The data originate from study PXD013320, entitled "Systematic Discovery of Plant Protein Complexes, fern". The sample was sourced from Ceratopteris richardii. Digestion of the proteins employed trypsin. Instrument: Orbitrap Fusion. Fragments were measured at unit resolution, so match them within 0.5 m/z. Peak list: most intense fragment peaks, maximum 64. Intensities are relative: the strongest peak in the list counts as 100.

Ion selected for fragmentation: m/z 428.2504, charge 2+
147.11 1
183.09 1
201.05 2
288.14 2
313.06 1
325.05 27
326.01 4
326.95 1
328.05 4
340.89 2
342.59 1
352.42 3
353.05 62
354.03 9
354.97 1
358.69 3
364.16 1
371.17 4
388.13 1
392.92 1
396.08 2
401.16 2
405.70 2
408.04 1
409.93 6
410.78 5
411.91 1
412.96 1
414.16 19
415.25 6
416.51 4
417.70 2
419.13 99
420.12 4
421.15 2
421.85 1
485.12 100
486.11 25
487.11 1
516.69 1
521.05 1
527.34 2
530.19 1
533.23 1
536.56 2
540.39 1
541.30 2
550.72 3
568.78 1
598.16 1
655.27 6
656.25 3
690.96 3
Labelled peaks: b4-H2O+ = 353.05, b4-H2O+ isotope = 354.03, b4+ = 371.17, y4+ = 414.16, y4+ isotope = 415.25, prec-H2O++ = 419.13, y5+ = 485.12, y5+ isotope = 486.11, y7+ = 655.27
Sequences that fit:
  EAGIAPGIK | confident, 99%
Formula: C38H66N10O12; Monoisotopic mass: 854.4862 Da; Explained intensity: 74%; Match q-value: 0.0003; Residues whose order the peaks leave open: E1-A2, G3-I4, P6-K9